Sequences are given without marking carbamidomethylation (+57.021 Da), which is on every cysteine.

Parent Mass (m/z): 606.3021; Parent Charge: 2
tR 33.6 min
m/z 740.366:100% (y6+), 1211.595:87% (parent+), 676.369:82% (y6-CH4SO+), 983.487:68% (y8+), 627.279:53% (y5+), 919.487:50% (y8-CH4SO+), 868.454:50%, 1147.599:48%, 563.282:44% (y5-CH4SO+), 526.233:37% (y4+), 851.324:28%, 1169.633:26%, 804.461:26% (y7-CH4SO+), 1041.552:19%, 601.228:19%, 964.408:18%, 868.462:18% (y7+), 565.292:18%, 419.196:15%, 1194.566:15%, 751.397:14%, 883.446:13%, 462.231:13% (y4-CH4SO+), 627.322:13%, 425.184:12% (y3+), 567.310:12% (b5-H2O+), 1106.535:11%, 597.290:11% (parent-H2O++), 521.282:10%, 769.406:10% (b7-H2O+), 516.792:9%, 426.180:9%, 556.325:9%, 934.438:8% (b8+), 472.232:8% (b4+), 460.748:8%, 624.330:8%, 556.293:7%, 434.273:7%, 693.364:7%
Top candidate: DLDKLTTM[Oxidation]MK - weak or DLDKLTTMM[Oxidation]K - weak
Same sequence; the site is what is uncertain.
Neutral mass: 1210.590 Da

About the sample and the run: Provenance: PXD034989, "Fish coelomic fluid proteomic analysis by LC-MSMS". Peptides were produced with trypsin as the protease. Run on timsTOF Pro.